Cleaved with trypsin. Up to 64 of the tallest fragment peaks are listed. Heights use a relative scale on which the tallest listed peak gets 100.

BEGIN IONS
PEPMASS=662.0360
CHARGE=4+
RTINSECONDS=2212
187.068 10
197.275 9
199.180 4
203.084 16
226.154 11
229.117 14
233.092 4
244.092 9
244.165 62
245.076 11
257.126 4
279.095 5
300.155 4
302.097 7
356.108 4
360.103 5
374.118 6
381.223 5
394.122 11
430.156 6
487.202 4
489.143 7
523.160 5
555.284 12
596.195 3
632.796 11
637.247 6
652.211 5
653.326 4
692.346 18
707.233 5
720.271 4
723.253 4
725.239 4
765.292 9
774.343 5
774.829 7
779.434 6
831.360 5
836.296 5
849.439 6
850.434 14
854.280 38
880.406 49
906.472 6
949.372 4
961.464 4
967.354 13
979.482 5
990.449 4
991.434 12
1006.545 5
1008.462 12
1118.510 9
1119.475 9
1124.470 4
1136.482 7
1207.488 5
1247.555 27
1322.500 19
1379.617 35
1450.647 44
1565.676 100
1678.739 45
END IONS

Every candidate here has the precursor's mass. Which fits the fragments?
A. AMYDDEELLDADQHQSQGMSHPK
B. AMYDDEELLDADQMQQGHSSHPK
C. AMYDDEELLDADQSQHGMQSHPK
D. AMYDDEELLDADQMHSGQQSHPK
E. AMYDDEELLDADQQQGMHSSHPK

Best fit: E

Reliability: firm
Explained peaks: 203.084 b2; 226.154 y2-H2O; 229.117 internal-LD; 244.092 internal-DQ; 244.165 y2; 245.076 internal-DE; 279.095 internal-YD; 300.155 internal-LDA; 302.097 internal-DAD; 356.108 internal-DEE-H2O; 360.103 internal-DDE; 374.118 internal-DEE; 381.223 y3; 394.122 internal-YDD; 430.156 internal-DADQ; 487.202 internal-DEEL; 489.143 internal-DDEE; 555.284 y5; 596.195 b5; 632.796 y11++; 692.346 y6; 707.233 b6-H2O; 725.239 b6; 774.343 y14-H2O++; 774.829 y14-NH3++; 831.360 y15-NH3++; 854.280 b7; 880.406 y8; 949.372 b8-H2O; 967.354 b8; 990.449 y9-H2O; 991.434 y9-NH3; 1008.462 y9; 1118.510 y10-H2O; 1247.555 y11-NH3; 1379.617 y12; 1450.647 y13; 1565.676 y14; 1678.739 y15